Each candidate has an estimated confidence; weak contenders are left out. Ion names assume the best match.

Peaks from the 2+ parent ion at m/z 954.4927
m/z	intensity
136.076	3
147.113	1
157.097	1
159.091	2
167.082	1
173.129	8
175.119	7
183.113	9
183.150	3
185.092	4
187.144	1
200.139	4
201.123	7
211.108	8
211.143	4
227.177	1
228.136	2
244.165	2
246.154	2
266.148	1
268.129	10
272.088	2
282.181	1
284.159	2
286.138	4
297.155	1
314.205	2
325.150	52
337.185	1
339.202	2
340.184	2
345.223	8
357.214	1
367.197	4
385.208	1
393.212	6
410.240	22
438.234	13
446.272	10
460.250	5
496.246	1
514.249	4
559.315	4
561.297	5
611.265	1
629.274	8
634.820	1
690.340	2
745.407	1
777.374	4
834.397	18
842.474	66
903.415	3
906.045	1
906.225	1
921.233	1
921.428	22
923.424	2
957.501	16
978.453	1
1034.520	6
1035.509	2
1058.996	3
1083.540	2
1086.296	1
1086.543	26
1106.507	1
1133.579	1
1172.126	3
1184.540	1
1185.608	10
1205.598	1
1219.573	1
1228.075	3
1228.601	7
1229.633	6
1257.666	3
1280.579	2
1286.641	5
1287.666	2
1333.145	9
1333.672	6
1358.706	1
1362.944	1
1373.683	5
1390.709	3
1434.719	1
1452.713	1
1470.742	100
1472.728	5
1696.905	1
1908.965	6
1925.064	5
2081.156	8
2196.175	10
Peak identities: 175.12 y1, 246.15 y2, 345.22 y3, 460.25 y4, 559.32 y5, 745.41 y7, 842.47 y8, 957.50 y9, 1086.54 y10, 1185.61 y11, 1286.64 y12, 1373.68 y13, 1470.74 y14, 211.11 b2, 325.15 b3, 438.23 b4, 634.82 y12-H2O^2, 1452.71 y14-H2O, 183.11 a2, 297.16 a3, 410.24 a4, 157.10 PS-CO internal, 167.08 PS-H2O internal, 173.13 TV-CO internal, 183.15 IP-CO internal, 185.09 PS internal, 200.14 NI-CO internal, 201.12 TV internal, 211.14 IP internal, 228.14 NI internal, 266.15 PSV-H2O internal, 268.13 PST-H2O internal, 284.16 PSV internal, 286.14 PST internal, 385.21 PSTV internal, 514.25 PSTVE internal, 629.27 PSTVED internal
Peptide: (pyro)-QVNIPSTVEDPSVVDVAR (confidence 0.99)
Mass error: +3.8 ppm; Explained intensity: 67%; Backbone bonds with an ion: 15 of 17; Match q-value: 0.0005; Taxon: Sordaria macrospora

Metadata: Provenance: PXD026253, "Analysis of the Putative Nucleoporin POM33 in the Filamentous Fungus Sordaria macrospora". The sample was prepared from Sordaria macrospora. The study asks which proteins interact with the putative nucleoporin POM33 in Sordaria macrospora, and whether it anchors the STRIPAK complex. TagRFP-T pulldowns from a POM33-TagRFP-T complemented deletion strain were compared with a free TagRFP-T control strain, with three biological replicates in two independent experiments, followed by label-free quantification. Experimental condition: material: mycelium; medium: biomalt maize medium (BMM), liquid; time: 3 days growth; extract: anti-TagRFP-T pulldown, in-gel tryptic digest. enzyme=trypsin. The spectra were recorded on Q Exactive HF. Multiply charged fragments may be listed at their singly charged m/z, since the data were charge-deconvoluted.